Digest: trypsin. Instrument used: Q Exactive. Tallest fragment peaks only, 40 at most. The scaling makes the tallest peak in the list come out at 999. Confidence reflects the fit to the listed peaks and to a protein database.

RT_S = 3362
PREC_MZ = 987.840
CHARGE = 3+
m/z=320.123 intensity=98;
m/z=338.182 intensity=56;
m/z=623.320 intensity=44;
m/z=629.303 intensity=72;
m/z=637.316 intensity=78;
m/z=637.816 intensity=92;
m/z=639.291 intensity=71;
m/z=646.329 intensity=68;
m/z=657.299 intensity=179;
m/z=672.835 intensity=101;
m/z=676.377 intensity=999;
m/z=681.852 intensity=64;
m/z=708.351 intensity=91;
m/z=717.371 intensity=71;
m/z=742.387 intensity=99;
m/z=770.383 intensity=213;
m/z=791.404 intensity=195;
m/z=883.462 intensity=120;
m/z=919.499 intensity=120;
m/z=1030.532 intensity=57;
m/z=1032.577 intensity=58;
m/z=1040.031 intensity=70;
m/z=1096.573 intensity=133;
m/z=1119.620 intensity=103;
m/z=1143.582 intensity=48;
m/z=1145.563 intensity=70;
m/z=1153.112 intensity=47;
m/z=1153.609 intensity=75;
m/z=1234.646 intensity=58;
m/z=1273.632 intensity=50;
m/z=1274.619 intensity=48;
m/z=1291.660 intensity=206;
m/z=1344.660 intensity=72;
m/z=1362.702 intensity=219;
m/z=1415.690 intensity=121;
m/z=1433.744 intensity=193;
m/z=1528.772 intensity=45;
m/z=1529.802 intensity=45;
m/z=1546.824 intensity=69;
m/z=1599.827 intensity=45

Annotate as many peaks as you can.
676.377	y6
791.404	y7
919.499	y8
1032.577	y9
1119.620	y10
1234.646	y11
1291.660	y12
646.329	y12²⁺
1362.702	y13
681.852	y13²⁺
1433.744	y14
717.371	y14²⁺
1546.824	y15
1040.031	y20²⁺
1096.573	y21²⁺
1153.112	y22²⁺
320.123	b3
657.299	b6
770.383	b7
883.462	b8
1030.532	b9
1145.563	b10
1273.632	b11
637.316	b11²⁺
1344.660	b12
672.835	b12²⁺
1415.690	b13
708.351	b13²⁺
1528.772	b14
1599.827	b15
1143.582	b22²⁺
1274.619	y12-NH3
637.816	y12-NH3²⁺
1529.802	y15-NH3
639.291	b6-H2O
629.303	a6
742.387	a7
338.182	internal LSH
1153.609	y22²⁺ 13C

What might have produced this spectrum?
FGDLSHILFDQAALAAGDSLKDPAAYVR, firm, 99%